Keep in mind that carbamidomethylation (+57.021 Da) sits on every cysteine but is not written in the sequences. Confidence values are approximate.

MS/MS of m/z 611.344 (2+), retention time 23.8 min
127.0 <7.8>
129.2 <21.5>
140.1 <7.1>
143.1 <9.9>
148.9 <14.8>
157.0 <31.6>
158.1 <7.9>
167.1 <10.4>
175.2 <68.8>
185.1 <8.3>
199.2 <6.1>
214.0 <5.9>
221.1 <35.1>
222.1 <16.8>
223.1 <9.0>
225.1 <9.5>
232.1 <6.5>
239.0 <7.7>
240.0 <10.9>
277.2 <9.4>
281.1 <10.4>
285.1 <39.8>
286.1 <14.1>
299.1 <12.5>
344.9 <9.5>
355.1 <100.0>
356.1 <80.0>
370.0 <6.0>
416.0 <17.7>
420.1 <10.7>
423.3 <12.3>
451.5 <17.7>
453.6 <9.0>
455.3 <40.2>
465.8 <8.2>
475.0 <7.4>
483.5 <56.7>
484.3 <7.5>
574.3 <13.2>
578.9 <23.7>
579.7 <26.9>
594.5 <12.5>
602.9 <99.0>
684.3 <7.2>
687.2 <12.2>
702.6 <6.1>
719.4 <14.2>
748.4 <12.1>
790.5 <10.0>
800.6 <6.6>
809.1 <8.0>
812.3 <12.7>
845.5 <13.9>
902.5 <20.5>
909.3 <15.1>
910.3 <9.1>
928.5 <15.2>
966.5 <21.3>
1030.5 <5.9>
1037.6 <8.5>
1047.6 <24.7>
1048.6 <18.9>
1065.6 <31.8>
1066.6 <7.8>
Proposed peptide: RHGALLAVNDR, probability 99%
PTMs: none; Monoisotopic mass: 1220.6738 Da; Organism: Mycolicibacterium smegmatis; Residues whose order the peaks leave open: G3-L6, V8-D10
Explained peaks:
129.2: a1
157.0: y1-H2O
175.2: y1
277.2: b2-NH3
574.3: y5
719.4: b7
790.5: a8
928.5: y9
1030.5: b10-NH3
1047.6: b10
1048.6: b10 M+1
1065.6: y10
1066.6: y10 M+1

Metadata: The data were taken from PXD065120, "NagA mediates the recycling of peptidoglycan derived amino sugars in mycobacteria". The sample analysed here came from Mycolicibacterium smegmatis. Sample conditions: material: whole cells; medium: Middlebrook 7H9; time: mid-exponential phase (OD600 0.8); genotype: nagA deletion mutant. Proteolytic enzyme: trypsin. The peptides were measured on Orbitrap Fusion. Fragment masses are of low resolution, good to about 0.5 m/z.